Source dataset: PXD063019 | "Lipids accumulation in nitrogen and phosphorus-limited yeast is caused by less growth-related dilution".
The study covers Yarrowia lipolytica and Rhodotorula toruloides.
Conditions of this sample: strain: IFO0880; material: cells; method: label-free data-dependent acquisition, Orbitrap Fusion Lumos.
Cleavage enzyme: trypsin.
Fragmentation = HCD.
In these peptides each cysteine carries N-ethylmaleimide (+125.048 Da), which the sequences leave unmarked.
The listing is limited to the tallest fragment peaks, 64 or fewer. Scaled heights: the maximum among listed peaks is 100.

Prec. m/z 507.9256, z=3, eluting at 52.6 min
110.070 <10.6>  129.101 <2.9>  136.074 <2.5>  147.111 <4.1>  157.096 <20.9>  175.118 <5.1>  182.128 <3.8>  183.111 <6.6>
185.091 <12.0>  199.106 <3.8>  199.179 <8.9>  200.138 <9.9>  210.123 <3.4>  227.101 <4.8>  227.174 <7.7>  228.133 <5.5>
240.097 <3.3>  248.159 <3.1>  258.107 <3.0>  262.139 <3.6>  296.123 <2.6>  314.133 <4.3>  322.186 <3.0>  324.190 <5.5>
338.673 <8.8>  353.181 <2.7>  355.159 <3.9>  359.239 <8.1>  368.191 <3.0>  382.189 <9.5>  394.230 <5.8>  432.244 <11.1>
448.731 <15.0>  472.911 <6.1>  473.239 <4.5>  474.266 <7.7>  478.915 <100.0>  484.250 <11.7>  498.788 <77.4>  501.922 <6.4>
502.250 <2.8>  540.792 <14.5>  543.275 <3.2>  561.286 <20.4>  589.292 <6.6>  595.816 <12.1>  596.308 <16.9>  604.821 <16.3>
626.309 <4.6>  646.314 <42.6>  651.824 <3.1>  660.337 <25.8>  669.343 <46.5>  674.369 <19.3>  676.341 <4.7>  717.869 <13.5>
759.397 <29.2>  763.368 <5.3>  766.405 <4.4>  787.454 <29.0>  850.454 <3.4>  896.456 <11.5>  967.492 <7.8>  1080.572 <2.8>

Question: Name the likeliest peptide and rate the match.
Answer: SPEQLAHLGDDLAR (confident, 99%)

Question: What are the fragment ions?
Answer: 478.915 [y13 3+], 669.343 [y12 2+], 646.314 [y6], 759.397 [y7], 660.337 [y12-H2O 2+], 157.096 [a2], 596.308 [y11-NH3 2+], 604.821 [y11 2+], 448.731 [y8 2+], 540.792 [y10 2+], 717.869 [y13 2+], 595.816 [y11-H2O 2+], 185.091 [b2], 484.250 [y9 2+], 896.456 [y8], 110.070 [imm(H)], 382.189 [b7 2+], 359.239 [y3], 967.492 [y9], 474.266 [y4], 589.292 [y5], 501.922 [p-H2O 3+], 763.368 [b7], 175.118 [y1], 227.101 [internal-PE], 676.341 [internal-PEQLAH], 626.309 [b6], 314.133 [b3], 355.159 [internal-PEQ], 199.106 [internal-PE-CO], 240.097 [internal-EQ-H2O], 258.107 [internal-EQ], 322.186 [internal-LAH], 502.250 [p-NH3 3+], 1080.572 [y10], 296.123 [b3-H2O]